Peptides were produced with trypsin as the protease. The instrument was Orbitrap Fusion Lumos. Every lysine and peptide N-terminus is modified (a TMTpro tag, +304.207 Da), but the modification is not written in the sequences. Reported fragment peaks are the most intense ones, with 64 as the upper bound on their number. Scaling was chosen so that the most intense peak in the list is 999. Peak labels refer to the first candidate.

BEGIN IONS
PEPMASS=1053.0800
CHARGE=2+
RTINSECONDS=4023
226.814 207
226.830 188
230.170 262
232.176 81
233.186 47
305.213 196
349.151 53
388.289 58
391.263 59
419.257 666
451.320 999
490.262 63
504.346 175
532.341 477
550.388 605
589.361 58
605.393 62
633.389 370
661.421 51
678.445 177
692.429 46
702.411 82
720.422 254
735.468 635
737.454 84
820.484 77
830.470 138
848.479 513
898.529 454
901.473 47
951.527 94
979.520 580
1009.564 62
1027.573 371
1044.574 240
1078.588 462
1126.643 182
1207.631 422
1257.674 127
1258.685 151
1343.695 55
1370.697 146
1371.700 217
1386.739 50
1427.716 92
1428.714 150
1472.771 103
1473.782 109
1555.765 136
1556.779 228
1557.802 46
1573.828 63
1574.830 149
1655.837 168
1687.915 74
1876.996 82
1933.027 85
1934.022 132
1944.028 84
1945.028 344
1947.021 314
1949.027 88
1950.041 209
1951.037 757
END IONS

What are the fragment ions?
{"305.213": "whole tag", "349.151": "int YGQ", "391.263": "a1+", "419.257": "b1+", "451.320": "y1+", "504.346": "a2+", "532.341": "b2+", "550.388": "y2+", "605.393": "a3+", "633.389": "b3+", "661.421": "y3-NH3+", "678.445": "y3+", "692.429": "a4+", "702.411": "b4-H2O+", "720.422": "b4+", "735.468": "y4+", "820.484": "a5+", "830.470": "b5-H2O+", "848.479": "b5+", "898.529": "y5+", "951.527": "a6+", "979.520": "b6+", "1009.564": "y6-H2O+", "1027.573": "y6+", "1044.574": "precursor-NH3++", "1078.588": "b7+", "1126.643": "y7+", "1207.631": "b8+", "1257.674": "y8+", "1258.685": "y8+ isotope", "1370.697": "b9+", "1371.700": "b9+ isotope", "1427.716": "b10+", "1428.714": "b10+ isotope", "1472.771": "y10+", "1473.782": "y10+ isotope", "1555.765": "b11+", "1556.779": "b11+ isotope", "1573.828": "y11+"}

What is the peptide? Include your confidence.
NLTSQMVEYGQVK, 99%

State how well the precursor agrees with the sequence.
We calculate m/z 1053.0815, so the error is -1.4 ppm.

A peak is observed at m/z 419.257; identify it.
m/z 419.257 is assigned as b1+, that is, the first residue (N), charge 1+.